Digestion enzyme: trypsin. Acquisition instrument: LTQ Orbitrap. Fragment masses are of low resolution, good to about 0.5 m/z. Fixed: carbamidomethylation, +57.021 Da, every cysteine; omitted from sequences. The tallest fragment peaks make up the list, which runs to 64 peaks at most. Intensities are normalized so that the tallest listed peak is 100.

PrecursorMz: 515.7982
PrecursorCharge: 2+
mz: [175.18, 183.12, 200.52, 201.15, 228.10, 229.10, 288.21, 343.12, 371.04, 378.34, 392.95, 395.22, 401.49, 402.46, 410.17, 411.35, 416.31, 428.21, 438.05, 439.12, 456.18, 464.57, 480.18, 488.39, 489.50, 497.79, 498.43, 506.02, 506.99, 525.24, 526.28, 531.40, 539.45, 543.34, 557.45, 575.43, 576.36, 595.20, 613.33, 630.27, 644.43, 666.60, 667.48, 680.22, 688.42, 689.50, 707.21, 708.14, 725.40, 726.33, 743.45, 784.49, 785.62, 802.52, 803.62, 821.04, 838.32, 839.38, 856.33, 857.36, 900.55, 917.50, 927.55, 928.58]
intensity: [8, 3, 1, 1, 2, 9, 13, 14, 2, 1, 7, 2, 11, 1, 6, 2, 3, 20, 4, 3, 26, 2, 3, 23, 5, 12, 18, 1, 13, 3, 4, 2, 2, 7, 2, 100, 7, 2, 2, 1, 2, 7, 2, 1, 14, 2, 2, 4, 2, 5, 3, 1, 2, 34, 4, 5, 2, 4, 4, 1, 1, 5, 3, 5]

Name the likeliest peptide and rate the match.
LDNLSSLIR
Conf.: 99%

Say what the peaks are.
- y1, 175.18
- a2, 201.15
- b2, 229.10
- y2, 288.21
- b3, 343.12
- y3 or y7++, 401.49
- a4, 428.21
- b4, 456.18
- y4, 488.39
- y4 13C, 489.50
- prec-H2O++, 506.99
- b5-H2O, 525.24
- b5-NH3, 526.28
- b5, 543.34
- y5, 575.43
- y5 13C, 576.36
- b6-NH3, 613.33
- y6, 688.42
- y6 13C, 689.50
- b7-H2O, 725.40
- b7-NH3, 726.33
- b7, 743.45
- y7, 802.52
- y7 13C, 803.62
- b8-NH3, 839.38
- y8, 917.50

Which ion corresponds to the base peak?
The peak at m/z 575.43 is y5: the last 5 residues (SSLIR), charge 1+.

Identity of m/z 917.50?
m/z 917.50 is labelled y8, which refers to the last 8 residues (DNLSSLIR), charge 1+.